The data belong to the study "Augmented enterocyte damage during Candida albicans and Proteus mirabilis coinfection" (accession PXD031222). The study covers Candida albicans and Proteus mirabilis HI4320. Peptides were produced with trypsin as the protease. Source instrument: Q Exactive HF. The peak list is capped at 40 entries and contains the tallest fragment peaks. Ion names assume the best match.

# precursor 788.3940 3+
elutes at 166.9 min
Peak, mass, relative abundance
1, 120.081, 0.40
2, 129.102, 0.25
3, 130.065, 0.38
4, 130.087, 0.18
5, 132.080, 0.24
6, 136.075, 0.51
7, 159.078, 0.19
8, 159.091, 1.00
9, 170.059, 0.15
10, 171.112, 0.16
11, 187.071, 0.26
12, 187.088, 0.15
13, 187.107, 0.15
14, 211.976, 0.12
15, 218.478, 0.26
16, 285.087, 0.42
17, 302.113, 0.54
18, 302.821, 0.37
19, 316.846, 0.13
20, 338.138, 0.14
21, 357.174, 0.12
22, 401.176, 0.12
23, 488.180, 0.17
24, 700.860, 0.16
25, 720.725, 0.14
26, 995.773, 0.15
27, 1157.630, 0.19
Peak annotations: y10 1157.630; b2 187.071; b4 488.180; y1-H2O 129.102; y1-NH3 130.087; a2 159.078; int. VA 171.112; int. DW 302.113; int. DVAA 357.174; Imm-F 120.081; Imm-Y 136.075; Imm-W 159.091
Plausible peptides: {"ADWDVAAYTNVAHEALQTFLK": "toss-up"}
Neutral mass: 2362.160 Da